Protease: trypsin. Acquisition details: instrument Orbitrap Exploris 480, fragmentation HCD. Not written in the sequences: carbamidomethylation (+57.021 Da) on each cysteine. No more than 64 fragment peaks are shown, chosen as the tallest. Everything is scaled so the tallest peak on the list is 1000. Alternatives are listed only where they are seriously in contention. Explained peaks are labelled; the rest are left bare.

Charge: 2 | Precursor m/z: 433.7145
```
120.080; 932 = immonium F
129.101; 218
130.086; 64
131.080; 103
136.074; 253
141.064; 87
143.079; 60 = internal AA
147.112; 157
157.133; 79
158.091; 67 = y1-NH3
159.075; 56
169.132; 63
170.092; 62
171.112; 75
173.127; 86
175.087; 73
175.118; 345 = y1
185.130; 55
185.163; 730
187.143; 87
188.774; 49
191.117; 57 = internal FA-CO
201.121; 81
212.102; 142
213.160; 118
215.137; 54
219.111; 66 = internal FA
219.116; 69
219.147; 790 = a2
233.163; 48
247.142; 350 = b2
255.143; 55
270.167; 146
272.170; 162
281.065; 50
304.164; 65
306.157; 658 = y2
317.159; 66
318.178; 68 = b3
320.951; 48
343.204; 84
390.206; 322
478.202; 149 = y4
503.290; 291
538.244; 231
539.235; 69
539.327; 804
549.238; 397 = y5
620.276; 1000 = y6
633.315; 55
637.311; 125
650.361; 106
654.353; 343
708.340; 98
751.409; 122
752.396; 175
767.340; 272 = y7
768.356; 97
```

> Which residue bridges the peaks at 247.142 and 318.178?
The interval measures 71.036 and matches alanine (A), residue mass 71.037.

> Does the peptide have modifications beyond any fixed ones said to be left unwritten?
Modifications to report: none.

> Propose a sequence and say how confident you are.
VFAAGDMR
Probability correct: 0.99